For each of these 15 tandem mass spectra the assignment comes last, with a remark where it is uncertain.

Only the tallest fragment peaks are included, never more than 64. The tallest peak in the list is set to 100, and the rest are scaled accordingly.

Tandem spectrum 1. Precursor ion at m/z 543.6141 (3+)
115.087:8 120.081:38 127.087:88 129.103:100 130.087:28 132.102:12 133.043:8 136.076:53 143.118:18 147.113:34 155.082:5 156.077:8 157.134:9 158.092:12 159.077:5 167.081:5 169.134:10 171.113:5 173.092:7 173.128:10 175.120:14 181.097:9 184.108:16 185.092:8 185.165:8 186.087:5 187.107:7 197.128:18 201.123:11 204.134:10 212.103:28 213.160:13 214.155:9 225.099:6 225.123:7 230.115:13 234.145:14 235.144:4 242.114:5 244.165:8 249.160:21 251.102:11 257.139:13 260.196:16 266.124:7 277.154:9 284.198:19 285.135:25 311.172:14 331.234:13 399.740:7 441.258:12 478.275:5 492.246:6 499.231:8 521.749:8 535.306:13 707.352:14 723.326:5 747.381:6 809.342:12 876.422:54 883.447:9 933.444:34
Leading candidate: HFVDSHHQKPVNAI - 50%
Fragment annotation: 120.081 -> immonium F, 132.102 -> y1, 257.139 -> a2, 285.135 -> b2, 499.231 -> b4, 723.326 -> b6

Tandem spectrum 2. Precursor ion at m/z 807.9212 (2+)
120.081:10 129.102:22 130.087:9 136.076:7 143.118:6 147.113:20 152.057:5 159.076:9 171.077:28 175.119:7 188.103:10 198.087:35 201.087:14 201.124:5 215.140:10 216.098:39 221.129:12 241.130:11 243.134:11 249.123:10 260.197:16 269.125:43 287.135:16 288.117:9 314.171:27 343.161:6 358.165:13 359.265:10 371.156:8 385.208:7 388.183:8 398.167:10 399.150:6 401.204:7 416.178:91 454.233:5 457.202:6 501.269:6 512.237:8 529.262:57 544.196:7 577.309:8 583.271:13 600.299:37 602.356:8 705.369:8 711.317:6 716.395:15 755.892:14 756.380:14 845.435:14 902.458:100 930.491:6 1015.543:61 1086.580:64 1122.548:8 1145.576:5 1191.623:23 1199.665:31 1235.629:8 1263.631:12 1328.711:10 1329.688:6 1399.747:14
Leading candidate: [Carbamidomethyl]-ASAELALGENNEVLK - 55%
Fragment annotation: 129.102 -> y1-H2O, 130.087 -> y1-NH3, 147.113 -> y1, 159.076 -> int(SA), 188.103 -> a2, 198.087 -> b2-H2O, 201.087 -> int(AE), 215.140 -> int(EL-CO), 216.098 -> b2, 243.134 -> int(EL), 260.197 -> y2, 269.125 -> b3-H2O, 287.135 -> b3, 288.117 -> int(SAE), 314.171 -> int(AEL), 343.161 -> int(NEV), 359.265 -> y3, 385.208 -> int(AELA), 388.183 -> a4, 398.167 -> b4-H2O, 401.204 -> int(SAEL), 416.178 -> b4, 457.202 -> int(NNEV), 501.269 -> a5, 529.262 -> b5, 600.299 -> b6, 602.356 -> y5, 716.395 -> y6, 845.435 -> y7, 902.458 -> y8, 1015.543 -> y9, 1086.580 -> y10, 1199.665 -> y11, 1328.711 -> y12, 1399.747 -> y13

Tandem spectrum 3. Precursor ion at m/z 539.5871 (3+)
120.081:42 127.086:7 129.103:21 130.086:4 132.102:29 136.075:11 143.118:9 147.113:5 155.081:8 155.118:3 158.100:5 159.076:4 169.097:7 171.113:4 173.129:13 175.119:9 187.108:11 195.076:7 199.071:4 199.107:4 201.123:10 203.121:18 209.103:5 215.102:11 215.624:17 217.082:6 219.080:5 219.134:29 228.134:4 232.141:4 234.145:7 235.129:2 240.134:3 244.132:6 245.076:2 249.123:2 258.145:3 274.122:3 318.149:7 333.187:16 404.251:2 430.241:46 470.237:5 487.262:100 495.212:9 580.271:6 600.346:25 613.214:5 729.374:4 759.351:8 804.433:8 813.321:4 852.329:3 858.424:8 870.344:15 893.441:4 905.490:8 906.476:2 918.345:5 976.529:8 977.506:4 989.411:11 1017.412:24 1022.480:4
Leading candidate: VDEC[Carbamidomethyl]HATGFLGPTGR - 99%
Fragment annotation: 120.081 -> immonium F, 127.086 -> int(GP-CO), 143.118 -> int(LG-CO), 155.081 -> int(GP), 159.076 -> int(TG), 171.113 -> int(LG), 175.119 -> y1, 187.108 -> a2, 199.107 -> int(PT), 209.103 -> int(HA), 215.102 -> b2, 215.624 -> y4(2+), 217.082 -> int(DE-CO), 232.141 -> y2, 235.129 -> y5-H2O(2+), 244.132 -> y5(2+), 245.076 -> int(DE), 333.187 -> y3, 430.241 -> y4, 470.237 -> y5-NH3, 487.262 -> y5, 600.346 -> y6, 759.351 -> y14(2+), 804.433 -> y8, 813.321 -> b7, 852.329 -> b8-H2O, 870.344 -> b8, 905.490 -> y9, 976.529 -> y10, 989.411 -> a9, 1017.412 -> b9

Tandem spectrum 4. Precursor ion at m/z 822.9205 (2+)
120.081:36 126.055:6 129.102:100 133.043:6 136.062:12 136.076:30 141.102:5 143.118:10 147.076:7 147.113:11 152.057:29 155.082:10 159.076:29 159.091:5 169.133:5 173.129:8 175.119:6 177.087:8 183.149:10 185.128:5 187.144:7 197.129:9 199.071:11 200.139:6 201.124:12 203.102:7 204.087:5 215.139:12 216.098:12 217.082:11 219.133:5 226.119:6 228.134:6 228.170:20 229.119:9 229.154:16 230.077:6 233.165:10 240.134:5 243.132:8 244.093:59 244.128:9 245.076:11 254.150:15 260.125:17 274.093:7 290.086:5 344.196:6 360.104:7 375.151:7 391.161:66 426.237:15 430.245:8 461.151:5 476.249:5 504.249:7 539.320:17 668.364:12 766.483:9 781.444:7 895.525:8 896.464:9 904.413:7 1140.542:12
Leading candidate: KVPGVTAIELDEDTGT - 80%
Fragment annotation: 159.076 -> y2-H2O, 177.087 -> y2, 228.170 -> b2, 260.125 -> y3-H2O, 375.151 -> y4-H2O, 766.483 -> b8, 895.525 -> b9

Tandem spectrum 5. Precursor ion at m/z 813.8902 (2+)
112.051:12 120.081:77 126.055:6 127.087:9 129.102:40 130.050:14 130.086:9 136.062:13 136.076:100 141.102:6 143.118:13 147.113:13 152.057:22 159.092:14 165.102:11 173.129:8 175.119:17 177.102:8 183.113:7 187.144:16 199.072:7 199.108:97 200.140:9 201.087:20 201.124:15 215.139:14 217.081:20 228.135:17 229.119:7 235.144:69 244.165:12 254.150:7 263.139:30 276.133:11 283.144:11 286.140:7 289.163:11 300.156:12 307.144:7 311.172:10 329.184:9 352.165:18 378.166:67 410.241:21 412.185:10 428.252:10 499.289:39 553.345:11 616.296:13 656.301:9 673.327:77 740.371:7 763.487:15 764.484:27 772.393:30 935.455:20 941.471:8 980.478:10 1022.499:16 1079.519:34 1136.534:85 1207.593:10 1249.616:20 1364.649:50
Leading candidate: YVDLGGSYVGPTQ[Deamidated]NR - 85% or YVDLGGSYVGPTQN[Deamidated]R - 10%
Fragment annotation, assuming the first: 136.076 -> immonium Y, 175.119 -> y1, 199.108 -> int(PT), 201.124 -> int(DL-CO), 228.135 -> int(LGG), 229.119 -> int(DL), 235.144 -> a2, 254.150 -> int(VGP), 263.139 -> b2, 286.140 -> int(DLG), 289.163 -> y2, 378.166 -> b3, 616.296 -> y5, 656.301 -> y6-NH3, 673.327 -> y6, 772.393 -> y7, 935.455 -> y8, 1022.499 -> y9, 1079.519 -> y10, 1136.534 -> y11, 1249.616 -> y12, 1364.649 -> y13

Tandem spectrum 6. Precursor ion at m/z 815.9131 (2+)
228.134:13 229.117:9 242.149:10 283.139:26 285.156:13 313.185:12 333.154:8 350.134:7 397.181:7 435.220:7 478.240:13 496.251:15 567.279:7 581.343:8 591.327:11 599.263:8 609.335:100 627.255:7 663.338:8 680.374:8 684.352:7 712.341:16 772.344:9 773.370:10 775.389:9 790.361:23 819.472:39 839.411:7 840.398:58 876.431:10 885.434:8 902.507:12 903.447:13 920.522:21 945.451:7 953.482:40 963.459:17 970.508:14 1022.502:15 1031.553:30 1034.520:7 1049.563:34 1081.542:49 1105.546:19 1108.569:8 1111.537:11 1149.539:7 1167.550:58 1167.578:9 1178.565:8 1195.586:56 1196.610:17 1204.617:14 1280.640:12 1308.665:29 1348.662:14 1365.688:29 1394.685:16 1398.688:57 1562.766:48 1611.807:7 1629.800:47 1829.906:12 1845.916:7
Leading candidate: HASSILPITEFSDIT - 90%
Fragment annotation: 350.134 -> int(FSD), 478.240 -> b5-H2O, 496.251 -> b5, 581.343 -> a6, 591.327 -> b6-H2O, 609.335 -> b6, 819.472 -> b8, 902.507 -> b9-H2O, 920.522 -> b9, 1022.502 -> y9, 1031.553 -> b10-H2O, 1049.563 -> b10, 1398.688 -> b13

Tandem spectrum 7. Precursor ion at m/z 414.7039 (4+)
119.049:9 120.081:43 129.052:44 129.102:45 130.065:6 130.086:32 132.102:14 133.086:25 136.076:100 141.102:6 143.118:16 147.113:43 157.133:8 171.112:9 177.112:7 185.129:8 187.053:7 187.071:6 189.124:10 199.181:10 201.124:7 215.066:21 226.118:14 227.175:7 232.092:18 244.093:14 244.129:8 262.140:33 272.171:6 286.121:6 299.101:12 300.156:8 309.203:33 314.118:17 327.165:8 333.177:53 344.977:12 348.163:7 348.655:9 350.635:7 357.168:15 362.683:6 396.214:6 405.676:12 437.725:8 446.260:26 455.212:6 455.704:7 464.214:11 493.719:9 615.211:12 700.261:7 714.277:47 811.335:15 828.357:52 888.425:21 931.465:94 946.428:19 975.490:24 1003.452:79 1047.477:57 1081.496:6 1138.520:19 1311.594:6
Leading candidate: TPAGLQVLNDYLADK plus a calcium ion in place of two protons (+37.947 Da), site not determined - 40%
Fragment annotation: 129.102 -> y1-H2O, 130.086 -> y1-NH3, 136.076 -> immonium Y, 147.113 -> y1, 171.112 -> a2, 226.118 -> int(PAG), 244.129 -> y2-H2O, 262.140 -> y2, 300.156 -> int(LAD), 327.165 -> b4, 333.177 -> y3, 446.260 -> y4, 1047.477 -> b10

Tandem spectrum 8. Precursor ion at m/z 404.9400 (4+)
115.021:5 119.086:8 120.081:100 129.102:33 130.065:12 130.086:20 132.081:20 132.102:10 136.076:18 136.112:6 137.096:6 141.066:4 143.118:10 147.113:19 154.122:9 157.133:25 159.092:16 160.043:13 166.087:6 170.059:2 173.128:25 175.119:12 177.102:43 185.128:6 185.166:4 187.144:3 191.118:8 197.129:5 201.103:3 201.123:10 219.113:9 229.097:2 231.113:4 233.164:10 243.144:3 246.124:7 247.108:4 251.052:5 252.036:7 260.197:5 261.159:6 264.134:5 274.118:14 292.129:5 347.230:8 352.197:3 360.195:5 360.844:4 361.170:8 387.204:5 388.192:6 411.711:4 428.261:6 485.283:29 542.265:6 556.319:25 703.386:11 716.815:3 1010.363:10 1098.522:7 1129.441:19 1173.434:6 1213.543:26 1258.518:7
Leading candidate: AIANEC[Carbamidomethyl]QANFISIK with a calcium ion in place of two protons (+37.947 Da) (unlocalised) - 40%
Fragment annotation: 120.081 -> immonium F, 129.102 -> y1-H2O, 130.086 -> y1-NH3, 147.113 -> y1, 157.133 -> a2, 185.128 -> b2, 260.197 -> y2, 347.230 -> y3, 352.197 -> b4-H2O, 716.815 -> y12(2+), 1010.363 -> b9

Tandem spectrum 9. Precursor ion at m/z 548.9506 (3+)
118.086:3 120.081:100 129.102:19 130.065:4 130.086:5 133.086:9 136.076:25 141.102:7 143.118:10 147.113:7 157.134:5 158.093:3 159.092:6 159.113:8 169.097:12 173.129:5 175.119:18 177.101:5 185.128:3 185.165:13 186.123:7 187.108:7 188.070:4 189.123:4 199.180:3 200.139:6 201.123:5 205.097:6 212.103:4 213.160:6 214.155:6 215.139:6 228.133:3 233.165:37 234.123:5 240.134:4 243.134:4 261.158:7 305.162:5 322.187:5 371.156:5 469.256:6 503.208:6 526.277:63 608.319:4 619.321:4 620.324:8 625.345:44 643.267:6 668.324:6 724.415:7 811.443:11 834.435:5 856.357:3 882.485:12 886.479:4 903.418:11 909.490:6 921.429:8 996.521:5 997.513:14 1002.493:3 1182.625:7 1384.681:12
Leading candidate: FISDK[Carbamidomethyl]DASVVGFFR - 45% or [Carbamidomethyl]-FISDKDASVVGFFR - 25%
Fragment annotation, assuming the first: 120.081 -> immonium F, 158.093 -> y1-NH3, 159.113 -> int(SV-CO), 169.097 -> int(SV-H2O), 173.129 -> int(IS-CO), 175.119 -> y1, 177.101 -> int(GF-CO), 187.108 -> int(SV), 201.123 -> int(IS), 205.097 -> int(GF), 233.165 -> a2, 261.158 -> b2, 305.162 -> y2-NH3, 322.187 -> y2, 469.256 -> y3, 503.208 -> int(SDK[Carbamidomethyl]D), 526.277 -> y4, 608.319 -> y5-NH3, 625.345 -> y5, 724.415 -> y6, 811.443 -> y7, 882.485 -> y8, 903.418 -> b8-H2O, 921.429 -> b8, 997.513 -> y9, 1002.493 -> b9-H2O, 1182.625 -> y10, 1384.681 -> y12

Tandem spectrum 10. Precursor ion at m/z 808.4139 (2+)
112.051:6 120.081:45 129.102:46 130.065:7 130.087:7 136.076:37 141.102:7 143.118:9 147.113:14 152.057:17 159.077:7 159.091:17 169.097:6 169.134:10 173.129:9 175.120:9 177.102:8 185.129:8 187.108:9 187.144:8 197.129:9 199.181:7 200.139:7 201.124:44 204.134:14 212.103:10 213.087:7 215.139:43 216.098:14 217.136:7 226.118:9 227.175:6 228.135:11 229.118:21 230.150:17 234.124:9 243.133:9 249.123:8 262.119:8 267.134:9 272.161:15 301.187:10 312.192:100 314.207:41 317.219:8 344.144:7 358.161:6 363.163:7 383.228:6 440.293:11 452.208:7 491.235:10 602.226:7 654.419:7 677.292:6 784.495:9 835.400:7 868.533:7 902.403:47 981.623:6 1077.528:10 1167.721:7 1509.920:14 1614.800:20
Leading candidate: VEDNFEDIITKPPV - 85%
Fragment annotation: 120.081 -> immonium F, 197.129 -> y2-H2O, 201.124 -> a2, 215.139 -> y2, 229.118 -> b2, 312.192 -> y3, 344.144 -> b3, 358.161 -> int(EDI), 654.419 -> y6

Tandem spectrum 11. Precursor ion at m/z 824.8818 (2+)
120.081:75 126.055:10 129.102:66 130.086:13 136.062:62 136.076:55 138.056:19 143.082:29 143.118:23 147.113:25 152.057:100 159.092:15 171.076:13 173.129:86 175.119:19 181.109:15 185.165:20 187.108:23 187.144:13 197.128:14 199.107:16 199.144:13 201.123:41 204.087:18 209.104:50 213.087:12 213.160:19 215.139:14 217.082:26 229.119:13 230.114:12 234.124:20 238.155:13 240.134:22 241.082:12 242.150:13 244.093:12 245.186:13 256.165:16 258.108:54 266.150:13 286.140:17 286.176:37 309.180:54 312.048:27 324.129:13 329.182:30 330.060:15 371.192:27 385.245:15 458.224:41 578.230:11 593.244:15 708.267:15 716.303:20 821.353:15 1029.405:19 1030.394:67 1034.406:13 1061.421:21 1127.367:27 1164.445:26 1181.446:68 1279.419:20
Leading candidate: SIQEIQELDKDDES - 90%
Fragment annotation: 173.129 -> a2, 201.123 -> b2, 217.082 -> y2-H2O, 329.182 -> b3, 458.224 -> b4, 593.244 -> y5, 708.267 -> y6, 716.303 -> y12-NH3(2+), 821.353 -> y7, 1061.421 -> y9-NH3

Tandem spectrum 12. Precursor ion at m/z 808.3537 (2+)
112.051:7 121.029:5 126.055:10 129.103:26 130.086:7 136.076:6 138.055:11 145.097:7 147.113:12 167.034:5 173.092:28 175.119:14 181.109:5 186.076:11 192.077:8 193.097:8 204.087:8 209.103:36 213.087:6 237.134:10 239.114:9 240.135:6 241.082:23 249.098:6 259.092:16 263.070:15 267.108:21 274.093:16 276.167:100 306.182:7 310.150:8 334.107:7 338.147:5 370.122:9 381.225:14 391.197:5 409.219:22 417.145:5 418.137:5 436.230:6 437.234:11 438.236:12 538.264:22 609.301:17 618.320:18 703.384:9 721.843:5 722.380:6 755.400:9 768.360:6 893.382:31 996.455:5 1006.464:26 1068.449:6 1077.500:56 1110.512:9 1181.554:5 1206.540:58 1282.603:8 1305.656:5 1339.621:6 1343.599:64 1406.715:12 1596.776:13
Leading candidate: M[Oxidation]DATANDITNDQYK - 90%
Fragment annotation: 129.103 -> y1-H2O, 130.086 -> y1-NH3, 136.076 -> immonium Y, 147.113 -> y1, 263.070 -> b2, 334.107 -> b3, 417.145 -> b4-H2O, 438.236 -> y3, 768.360 -> y6, 996.455 -> y8, 1110.512 -> y9, 1181.554 -> y10, 1282.603 -> y11

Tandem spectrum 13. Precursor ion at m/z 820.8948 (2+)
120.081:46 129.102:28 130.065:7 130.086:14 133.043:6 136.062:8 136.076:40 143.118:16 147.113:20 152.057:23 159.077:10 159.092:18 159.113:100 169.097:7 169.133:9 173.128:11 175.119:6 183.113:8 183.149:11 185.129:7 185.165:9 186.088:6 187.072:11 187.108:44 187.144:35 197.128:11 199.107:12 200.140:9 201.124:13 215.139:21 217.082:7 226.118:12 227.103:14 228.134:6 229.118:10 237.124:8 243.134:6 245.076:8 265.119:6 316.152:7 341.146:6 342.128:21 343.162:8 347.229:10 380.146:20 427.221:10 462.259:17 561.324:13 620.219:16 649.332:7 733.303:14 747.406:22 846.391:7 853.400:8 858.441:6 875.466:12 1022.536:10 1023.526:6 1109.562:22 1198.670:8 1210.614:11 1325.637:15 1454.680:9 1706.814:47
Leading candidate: SVEDTSFQWVDSLK - 99%
Fragment annotation: 120.081 -> immonium F, 129.102 -> y1-H2O, 130.086 -> y1-NH3, 147.113 -> y1, 159.092 -> immonium W, 159.113 -> a2, 169.097 -> b2-H2O, 173.128 -> int(SL-CO), 183.113 -> int(SL-H2O), 187.108 -> b2, 201.124 -> int(SL), 217.082 -> int(DT), 229.118 -> int(VE), 245.076 -> int(ED), 316.152 -> b3, 347.229 -> y3, 462.259 -> y4, 561.324 -> y5, 747.406 -> y6, 858.441 -> y7-NH3, 875.466 -> y7, 1022.536 -> y8, 1109.562 -> y9, 1210.614 -> y10, 1325.637 -> y11, 1454.680 -> y12

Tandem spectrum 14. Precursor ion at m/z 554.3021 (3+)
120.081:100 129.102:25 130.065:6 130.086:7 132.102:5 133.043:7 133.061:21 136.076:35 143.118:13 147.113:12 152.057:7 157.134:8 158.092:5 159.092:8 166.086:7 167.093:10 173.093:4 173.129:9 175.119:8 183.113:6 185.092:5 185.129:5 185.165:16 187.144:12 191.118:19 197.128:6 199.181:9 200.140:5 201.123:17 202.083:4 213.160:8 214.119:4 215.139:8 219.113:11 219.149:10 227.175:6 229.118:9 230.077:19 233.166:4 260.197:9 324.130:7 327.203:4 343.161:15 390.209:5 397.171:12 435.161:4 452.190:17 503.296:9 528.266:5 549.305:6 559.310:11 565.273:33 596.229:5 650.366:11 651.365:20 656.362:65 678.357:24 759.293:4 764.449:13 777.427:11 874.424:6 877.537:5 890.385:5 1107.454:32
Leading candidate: [Carbamidomethyl]-HEQILVLDPPSDLK - 65% or H[Carbamidomethyl]EQILVLDPPSDLK - 5%
Fragment annotation, assuming the first: 129.102 -> y1-H2O, 130.086 -> y1-NH3, 147.113 -> y1, 167.093 -> a1, 260.197 -> y2, 324.130 -> b2, 397.171 -> int(DPPS), 435.161 -> b3-NH3, 452.190 -> b3, 559.310 -> y5, 565.273 -> b4, 650.366 -> a5, 656.362 -> y6, 678.357 -> b5, 777.427 -> b6

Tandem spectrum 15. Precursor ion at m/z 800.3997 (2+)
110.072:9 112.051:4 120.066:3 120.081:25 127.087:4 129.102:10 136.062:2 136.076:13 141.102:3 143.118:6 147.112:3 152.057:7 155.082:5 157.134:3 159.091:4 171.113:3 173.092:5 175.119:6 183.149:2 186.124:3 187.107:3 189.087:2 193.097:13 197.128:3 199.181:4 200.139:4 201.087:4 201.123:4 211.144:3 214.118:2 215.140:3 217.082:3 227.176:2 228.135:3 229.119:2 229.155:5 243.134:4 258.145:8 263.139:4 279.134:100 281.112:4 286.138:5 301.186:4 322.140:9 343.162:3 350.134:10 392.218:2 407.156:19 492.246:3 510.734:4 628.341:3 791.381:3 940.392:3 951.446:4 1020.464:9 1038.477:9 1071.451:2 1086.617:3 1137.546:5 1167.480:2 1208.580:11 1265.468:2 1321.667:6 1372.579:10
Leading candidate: KYSNEDTLSVALPY - 80%
Fragment annotation: 136.076 -> immonium Y, 258.145 -> int(SVA), 279.134 -> y2, 392.218 -> y3, 510.734 -> b9-H2O(2+), 951.446 -> b8, 1020.464 -> b9-H2O, 1038.477 -> b9, 1137.546 -> b10, 1208.580 -> b11, 1321.667 -> b12

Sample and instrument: The sample under study is from Mus musculus. Cleavage enzyme: trypsin. Data were collected on timsTOF. Fragment m/z values are singly charged equivalents where a charge could be assigned, and as recorded otherwise.